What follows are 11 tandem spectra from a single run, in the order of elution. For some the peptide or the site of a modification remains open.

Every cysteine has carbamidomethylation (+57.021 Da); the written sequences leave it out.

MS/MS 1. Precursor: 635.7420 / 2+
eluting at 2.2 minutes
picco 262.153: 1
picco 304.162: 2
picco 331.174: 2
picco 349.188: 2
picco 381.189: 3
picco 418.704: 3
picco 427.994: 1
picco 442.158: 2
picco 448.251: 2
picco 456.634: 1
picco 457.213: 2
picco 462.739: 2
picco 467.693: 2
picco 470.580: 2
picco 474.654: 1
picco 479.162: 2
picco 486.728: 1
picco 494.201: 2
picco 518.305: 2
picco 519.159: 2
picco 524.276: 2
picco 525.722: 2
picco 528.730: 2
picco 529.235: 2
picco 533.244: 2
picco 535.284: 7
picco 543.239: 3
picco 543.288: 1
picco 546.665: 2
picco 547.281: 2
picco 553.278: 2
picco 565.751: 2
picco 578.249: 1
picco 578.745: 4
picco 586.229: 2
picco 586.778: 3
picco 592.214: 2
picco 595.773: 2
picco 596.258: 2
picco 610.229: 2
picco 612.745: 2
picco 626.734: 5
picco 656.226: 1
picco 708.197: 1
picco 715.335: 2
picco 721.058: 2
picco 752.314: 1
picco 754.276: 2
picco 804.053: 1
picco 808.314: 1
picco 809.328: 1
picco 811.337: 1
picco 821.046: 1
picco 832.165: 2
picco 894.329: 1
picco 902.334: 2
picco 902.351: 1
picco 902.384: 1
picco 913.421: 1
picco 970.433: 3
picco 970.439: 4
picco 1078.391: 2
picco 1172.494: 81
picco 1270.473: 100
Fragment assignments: y2 = 262.153; y3-H2O = 331.174; y3 = 349.188; y4 = 448.251; y9-H3PO4^2 = 457.213; b6 = 519.159; y11-H3PO4^2 = 529.235; precursor-H2O^2 = 626.734; b7 = 656.226; y6 = 752.314; y7 = 809.328; y9-H3PO4 = 913.421; y10-H3PO4 = 970.433; precursor = 1270.473
Assignment: DSGSDGHS[+79.9663]VSSR, 85%
Monoisotopic mass: 1269.4623 Da; Error: +5.6 ppm; Taxon: Homo sapiens

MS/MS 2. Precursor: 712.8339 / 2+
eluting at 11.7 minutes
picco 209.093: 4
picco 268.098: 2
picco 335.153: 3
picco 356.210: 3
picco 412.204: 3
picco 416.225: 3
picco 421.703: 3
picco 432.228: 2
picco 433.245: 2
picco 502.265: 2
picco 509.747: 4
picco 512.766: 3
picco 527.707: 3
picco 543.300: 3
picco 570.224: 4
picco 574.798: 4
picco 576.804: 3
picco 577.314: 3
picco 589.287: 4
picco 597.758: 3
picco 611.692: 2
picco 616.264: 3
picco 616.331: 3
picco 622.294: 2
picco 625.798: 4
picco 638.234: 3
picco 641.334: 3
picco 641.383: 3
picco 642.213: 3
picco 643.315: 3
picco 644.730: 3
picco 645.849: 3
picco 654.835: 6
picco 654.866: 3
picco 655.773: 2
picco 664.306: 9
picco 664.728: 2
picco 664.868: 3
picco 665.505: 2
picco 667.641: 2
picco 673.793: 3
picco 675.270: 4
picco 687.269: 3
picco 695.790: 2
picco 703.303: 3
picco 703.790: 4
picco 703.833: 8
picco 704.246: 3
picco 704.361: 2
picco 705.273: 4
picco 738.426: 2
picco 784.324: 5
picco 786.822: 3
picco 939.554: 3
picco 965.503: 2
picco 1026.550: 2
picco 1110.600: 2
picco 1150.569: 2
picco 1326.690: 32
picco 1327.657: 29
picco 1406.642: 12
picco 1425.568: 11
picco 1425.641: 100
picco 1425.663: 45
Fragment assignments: y4 = 433.245; y5-H3PO4 = 502.265; y11-H3PO4^2 = 576.804; y6-H3PO4 = 589.287; y11^2 = 625.798; b6 = 641.334; y6 = 687.269; precursor-H2O^2 = 703.833; y7 = 784.324
Assignment: SSPVNRPSS[+79.9663]ATNK, 60% or SSPVNRPS[+79.9663]SATNK, 25%
Taxon: Homo sapiens

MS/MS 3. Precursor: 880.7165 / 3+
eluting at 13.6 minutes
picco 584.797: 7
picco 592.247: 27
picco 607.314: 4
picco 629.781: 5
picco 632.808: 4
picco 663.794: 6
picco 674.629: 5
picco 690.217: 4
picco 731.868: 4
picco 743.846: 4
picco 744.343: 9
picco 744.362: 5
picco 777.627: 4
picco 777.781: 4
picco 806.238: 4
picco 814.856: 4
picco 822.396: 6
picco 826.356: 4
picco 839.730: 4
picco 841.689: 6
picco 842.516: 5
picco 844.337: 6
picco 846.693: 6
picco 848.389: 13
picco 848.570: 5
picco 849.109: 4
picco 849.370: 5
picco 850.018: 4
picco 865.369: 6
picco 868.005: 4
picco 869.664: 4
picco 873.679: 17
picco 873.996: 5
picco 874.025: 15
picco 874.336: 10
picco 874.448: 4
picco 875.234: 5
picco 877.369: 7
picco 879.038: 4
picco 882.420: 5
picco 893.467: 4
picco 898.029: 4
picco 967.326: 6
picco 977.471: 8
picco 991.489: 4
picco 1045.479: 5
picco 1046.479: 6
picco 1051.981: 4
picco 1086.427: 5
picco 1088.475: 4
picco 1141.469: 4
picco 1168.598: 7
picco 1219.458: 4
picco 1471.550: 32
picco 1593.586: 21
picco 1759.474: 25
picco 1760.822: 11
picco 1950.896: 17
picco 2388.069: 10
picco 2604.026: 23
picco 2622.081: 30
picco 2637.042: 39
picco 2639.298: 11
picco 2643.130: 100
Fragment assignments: b6-H3PO4 = 592.247; b6 = 690.217; y14^2 = 814.856; y17 = 1950.896; y21 = 2388.069
Assignment: DHNVGS[+79.9663]PPKSPTHAS[+79.9663]PQHTQTEK, 35% or DHNVGS[+79.9663]PPKSPTHASPQHT[+79.9663]QTEK, 10% or DHNVGS[+79.9663]PPKS[+79.9663]PTHASPQHTQTEK, 5% or DHNVGS[+79.9663]PPKSPTHASPQHTQT[+79.9663]EK, 5%

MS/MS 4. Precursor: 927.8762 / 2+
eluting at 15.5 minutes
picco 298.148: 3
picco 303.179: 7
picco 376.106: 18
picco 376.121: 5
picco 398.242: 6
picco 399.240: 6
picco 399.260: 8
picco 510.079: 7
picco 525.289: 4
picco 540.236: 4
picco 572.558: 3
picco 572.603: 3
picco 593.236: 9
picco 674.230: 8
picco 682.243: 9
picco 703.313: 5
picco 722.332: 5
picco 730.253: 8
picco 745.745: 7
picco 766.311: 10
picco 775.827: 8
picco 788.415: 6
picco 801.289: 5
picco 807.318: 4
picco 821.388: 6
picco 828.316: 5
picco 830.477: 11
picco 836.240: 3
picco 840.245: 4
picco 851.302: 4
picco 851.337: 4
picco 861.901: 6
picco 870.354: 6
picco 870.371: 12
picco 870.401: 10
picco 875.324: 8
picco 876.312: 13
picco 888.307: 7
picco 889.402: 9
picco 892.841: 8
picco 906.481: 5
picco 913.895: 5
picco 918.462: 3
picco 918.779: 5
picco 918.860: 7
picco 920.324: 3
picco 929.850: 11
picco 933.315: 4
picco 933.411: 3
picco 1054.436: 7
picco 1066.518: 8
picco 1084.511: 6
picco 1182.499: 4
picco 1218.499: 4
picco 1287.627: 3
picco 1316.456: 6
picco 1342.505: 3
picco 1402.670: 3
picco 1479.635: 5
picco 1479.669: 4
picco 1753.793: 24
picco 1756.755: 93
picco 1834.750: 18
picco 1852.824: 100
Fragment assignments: b3 = 376.106; y4 = 398.242; b12-H2O^2 = 593.236; b8-H3PO4 = 703.313; b7 = 730.253; b8 = 801.289; y8-NH3 = 851.302; b10-H3PO4 = 889.402; precursor-H2O^2 = 918.860; y10 = 1054.436; y12-H3PO4 = 1084.511; y12 = 1182.499; y15 = 1479.635
Assignment: AHS[+79.9663]PAEGASVESSS[+79.9663]PGPK, 35% or AHS[+79.9663]PAEGASVES[+79.9663]SSPGPK, 35% or AHS[+79.9663]PAEGASVESS[+79.9663]SPGPK, 15%
Taxon: Homo sapiens

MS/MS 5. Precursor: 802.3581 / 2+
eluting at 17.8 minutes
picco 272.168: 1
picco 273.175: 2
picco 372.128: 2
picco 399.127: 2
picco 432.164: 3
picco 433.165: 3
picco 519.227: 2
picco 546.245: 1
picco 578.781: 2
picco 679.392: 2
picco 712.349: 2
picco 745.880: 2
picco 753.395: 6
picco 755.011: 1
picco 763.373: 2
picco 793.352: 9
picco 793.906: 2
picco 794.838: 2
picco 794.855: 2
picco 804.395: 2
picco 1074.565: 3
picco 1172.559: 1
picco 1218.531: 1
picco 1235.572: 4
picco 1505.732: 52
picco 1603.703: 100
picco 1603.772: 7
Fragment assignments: y2 = 272.168; b3 = 432.164; y7-H3PO4 = 679.392; precursor-H2O^2 = 793.352; y11-H3PO4 = 1074.565; y11 = 1172.559; precursor = 1603.703
Assignment: CRDPPSNPVAAS[+79.9663]PR, 50% or CRDPPS[+79.9663]NPVAASPR, 5%

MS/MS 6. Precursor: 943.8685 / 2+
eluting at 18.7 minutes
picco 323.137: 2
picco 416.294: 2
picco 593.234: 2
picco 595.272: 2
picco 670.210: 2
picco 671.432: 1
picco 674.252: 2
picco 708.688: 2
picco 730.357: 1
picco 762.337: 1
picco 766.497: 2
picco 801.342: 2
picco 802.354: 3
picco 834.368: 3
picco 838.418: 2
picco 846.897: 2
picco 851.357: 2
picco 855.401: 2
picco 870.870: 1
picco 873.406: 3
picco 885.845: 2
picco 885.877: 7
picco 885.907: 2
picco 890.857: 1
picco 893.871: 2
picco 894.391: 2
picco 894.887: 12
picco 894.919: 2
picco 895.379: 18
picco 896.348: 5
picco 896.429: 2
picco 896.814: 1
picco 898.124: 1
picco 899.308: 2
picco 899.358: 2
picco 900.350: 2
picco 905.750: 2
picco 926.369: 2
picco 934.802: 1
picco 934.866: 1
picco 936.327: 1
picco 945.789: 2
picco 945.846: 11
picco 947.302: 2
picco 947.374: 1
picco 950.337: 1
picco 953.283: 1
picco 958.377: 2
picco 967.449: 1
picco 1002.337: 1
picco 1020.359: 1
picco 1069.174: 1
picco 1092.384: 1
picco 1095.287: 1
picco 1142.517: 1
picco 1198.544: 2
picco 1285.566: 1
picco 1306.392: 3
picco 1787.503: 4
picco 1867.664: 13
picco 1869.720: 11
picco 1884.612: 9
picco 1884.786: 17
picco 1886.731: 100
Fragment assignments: y3 = 416.294; y6 = 671.432; y7 = 838.418; y16-H3PO4^2 = 851.357; precursor-H3PO4^2 = 894.887; y16^2 = 900.350; precursor-H2O^2 = 934.866; y8 = 967.449; y11 = 1198.544; y12 = 1285.566; precursor = 1886.731
Assignment: STS[+79.9663]MDSGSSES[+79.9663]PASLKR, 30% or ST[+79.9663]SMDSGSSES[+79.9663]PASLKR, 20% or STS[+79.9663]MDSGSSESPAS[+79.9663]LKR, 15% or ST[+79.9663]SMDSGSSESPAS[+79.9663]LKR, 10%

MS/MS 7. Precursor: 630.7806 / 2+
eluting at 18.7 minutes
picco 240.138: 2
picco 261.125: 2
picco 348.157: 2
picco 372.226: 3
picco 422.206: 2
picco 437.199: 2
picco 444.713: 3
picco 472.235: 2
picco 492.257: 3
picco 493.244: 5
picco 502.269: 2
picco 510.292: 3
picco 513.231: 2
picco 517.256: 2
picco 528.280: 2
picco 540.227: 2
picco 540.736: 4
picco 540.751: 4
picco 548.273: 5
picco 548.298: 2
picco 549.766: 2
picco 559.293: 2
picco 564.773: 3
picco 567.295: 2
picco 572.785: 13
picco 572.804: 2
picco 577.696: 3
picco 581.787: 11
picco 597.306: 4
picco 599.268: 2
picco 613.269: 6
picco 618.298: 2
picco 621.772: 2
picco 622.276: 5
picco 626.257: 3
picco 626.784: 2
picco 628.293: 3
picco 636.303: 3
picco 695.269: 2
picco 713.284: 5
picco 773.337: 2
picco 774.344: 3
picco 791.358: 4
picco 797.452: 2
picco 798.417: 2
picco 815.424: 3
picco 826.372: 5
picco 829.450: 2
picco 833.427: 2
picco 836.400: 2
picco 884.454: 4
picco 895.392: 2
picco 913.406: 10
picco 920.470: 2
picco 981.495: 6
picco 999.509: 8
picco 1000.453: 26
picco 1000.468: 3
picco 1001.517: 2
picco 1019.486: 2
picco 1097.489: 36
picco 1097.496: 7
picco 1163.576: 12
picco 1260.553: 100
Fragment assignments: b2 = 261.125; b3 = 348.157; y3 = 372.226; y5-H3PO4 = 528.280; y10-NH3^2 = 540.736; b5 = 548.273; precursor-H3PO4^2 = 581.787; precursor-H2O^2 = 621.772; y5 = 626.257; y6 = 713.284; b8-H3PO4 = 791.358; y8-H3PO4 = 815.424; y7 = 826.372; y8-H2O = 895.392; y8 = 913.406; y10-H3PO4 = 999.509; y10 = 1097.489; precursor = 1260.553
Assignment: YPSSISSS[+79.9663]PQK, 75% or YPSSISS[+79.9663]SPQK, 20%
Taxon: Homo sapiens

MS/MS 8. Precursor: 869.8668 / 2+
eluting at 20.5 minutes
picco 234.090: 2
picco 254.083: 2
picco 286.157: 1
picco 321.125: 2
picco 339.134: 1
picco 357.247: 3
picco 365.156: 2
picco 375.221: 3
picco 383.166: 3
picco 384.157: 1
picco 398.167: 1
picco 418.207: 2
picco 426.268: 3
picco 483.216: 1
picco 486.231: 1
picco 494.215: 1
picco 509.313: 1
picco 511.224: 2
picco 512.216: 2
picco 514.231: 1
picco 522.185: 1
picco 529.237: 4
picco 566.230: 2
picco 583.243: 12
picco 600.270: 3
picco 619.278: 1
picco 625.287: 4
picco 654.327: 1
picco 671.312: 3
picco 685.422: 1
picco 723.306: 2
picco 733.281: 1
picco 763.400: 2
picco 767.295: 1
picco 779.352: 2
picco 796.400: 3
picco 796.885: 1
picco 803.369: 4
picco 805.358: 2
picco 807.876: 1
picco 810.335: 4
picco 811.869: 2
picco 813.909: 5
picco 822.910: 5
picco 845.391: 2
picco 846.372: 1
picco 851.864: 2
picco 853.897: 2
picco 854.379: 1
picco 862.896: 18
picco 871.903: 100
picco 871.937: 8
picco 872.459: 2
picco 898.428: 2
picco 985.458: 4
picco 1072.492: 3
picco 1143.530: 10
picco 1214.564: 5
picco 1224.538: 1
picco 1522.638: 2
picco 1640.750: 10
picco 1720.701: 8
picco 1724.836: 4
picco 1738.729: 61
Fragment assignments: y3 = 375.221; b7 = 733.281; y13 = 1522.638; precursor = 1738.729
Assignment: SENNSSNS[+79.9663]DIVHVEK, 30% or S[+79.9663]ENNSSNSDIVHVEK, 15% or SENNS[+79.9663]SNSDIVHVEK, 10% or SENNSS[+79.9663]NSDIVHVEK, 5%

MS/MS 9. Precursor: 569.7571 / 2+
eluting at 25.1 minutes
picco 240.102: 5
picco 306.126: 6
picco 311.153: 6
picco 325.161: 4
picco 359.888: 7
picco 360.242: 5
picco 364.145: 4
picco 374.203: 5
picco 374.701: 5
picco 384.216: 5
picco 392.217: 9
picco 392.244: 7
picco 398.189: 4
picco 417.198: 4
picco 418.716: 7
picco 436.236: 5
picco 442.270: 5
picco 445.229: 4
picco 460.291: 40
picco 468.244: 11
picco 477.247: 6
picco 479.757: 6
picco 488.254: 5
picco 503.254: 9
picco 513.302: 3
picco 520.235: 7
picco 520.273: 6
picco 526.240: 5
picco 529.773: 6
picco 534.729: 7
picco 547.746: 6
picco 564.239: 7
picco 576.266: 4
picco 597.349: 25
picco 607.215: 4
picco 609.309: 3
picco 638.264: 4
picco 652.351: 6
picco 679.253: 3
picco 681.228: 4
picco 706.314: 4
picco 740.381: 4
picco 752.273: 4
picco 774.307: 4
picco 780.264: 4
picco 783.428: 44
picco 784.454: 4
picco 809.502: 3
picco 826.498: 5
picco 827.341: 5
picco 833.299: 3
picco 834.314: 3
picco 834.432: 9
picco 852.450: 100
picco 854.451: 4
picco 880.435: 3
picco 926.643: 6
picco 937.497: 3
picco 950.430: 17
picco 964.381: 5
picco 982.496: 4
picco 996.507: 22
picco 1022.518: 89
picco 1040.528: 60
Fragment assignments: y6^2 = 392.217; y4-H2O = 442.270; y4 = 460.291; y8-H3PO4^2 = 477.247; y8^2 = 526.240; y5 = 597.349; a6 = 752.273; b6 = 780.264; y6 = 783.428; b7-H2O = 833.299; y7-H3PO4 = 852.450; y7 = 950.430; b8 = 964.381
Assignment: STS[+79.9663]WHTALR, 99%
Monoisotopic mass: 1137.4968 Da; Error: +2.5 ppm; Taxon: Homo sapiens

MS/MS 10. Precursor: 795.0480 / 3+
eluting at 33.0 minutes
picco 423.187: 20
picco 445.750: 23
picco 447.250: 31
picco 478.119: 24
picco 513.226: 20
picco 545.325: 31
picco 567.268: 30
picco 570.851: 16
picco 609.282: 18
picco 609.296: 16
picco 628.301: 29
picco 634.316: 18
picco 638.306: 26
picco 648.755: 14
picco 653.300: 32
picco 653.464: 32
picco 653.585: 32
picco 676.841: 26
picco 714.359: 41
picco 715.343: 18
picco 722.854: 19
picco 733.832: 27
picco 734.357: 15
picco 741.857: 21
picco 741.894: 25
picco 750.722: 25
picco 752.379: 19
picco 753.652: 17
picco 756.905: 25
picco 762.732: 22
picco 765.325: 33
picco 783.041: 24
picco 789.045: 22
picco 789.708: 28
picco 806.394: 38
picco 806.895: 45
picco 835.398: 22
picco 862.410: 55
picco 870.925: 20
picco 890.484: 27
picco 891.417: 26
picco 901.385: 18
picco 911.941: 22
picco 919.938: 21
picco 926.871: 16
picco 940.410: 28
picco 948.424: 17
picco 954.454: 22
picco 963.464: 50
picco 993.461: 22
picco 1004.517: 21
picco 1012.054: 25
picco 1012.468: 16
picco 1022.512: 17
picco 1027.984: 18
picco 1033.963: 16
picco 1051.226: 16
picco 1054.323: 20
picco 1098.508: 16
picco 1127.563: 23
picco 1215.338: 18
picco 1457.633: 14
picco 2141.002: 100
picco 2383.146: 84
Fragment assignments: y7^2 = 445.750; y4 = 567.268; y10^2 = 634.316; y12^2 = 741.857; y13-H3PO4^2 = 756.905; precursor-H2O^3 = 789.045; y7 = 890.484; y16-NH3^2 = 954.454; b9-NH3 = 1012.468; b10-H2O = 1098.508; y19^2 = 1127.563; y18 = 2141.002; precursor = 2383.146
Assignment: ELSESVQQQST[+79.9663]PVPLIS[+79.9663]PKR, 85%
Monoisotopic mass: 2382.1233 Da; Error: -0.5 ppm; Taxon: Homo sapiens

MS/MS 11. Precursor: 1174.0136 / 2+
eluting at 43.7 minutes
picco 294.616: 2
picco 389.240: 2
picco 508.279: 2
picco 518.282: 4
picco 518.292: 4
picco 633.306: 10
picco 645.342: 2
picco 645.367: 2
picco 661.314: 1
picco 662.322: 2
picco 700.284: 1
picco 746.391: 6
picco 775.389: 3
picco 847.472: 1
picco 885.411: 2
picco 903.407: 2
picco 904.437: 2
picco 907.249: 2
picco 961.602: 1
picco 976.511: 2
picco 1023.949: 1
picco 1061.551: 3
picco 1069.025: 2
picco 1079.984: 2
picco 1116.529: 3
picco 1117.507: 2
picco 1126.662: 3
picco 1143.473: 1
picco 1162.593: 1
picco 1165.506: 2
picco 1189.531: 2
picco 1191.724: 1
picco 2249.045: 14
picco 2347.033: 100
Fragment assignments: y3 = 389.240; y4 = 518.282; y5 = 633.306; b6 = 645.342; y6 = 746.391; b8-H2O = 885.411; y9 = 1061.551; y18^2 = 1079.984; y10 = 1162.593; precursor-NH3^2 = 1165.506; precursor = 2347.033
Assignment: TSLITEEEDS[+79.9663]TSEVLDEELK, 75%

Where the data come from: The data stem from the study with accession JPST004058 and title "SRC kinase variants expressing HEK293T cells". Species sampled: Homo sapiens. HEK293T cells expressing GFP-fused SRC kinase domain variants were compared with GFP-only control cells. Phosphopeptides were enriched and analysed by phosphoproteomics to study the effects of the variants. Sample details: strain: HEK293T; material: cell lysate; extract: TiO2 phosphopeptide enrichment; genotype: GFP only (control). Protease used: trypsin.